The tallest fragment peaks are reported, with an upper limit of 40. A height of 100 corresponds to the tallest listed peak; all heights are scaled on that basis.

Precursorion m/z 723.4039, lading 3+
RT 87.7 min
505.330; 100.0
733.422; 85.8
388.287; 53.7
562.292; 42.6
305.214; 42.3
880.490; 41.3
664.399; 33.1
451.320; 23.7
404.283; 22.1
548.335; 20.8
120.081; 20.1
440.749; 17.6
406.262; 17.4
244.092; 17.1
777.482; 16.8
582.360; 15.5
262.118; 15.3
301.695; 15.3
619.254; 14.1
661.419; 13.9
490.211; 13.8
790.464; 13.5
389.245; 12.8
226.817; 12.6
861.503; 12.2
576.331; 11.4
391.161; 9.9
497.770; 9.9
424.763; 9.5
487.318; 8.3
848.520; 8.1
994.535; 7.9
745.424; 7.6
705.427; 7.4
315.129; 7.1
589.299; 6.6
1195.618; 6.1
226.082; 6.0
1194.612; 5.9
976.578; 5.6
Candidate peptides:
  [+304.2071]-TVPMFNEALAELN[-17.0265]K[+304.2071] (0.75)
Observed mass: 2167.190 Da
Peak assignments:
ion	m/z
y1	451.320
y2	548.335
y3	661.419
y4	790.464
y5	861.503
b1	406.262
b2	505.330
b4	733.422
b5	880.490
b6	994.535
b8	1194.612
b2-18	487.318
a4	705.427
int NE-18	226.082
int NE	244.092
int FN	262.118
int NEA	315.129
int FNE	391.161
int PMFN	490.211
int PMFNE	619.254
immonium F	120.081
whole tag	305.214
b8 13C	1195.618

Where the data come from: Cleaved with trypsin. Measurements were performed with Orbitrap Fusion Lumos as the instrument.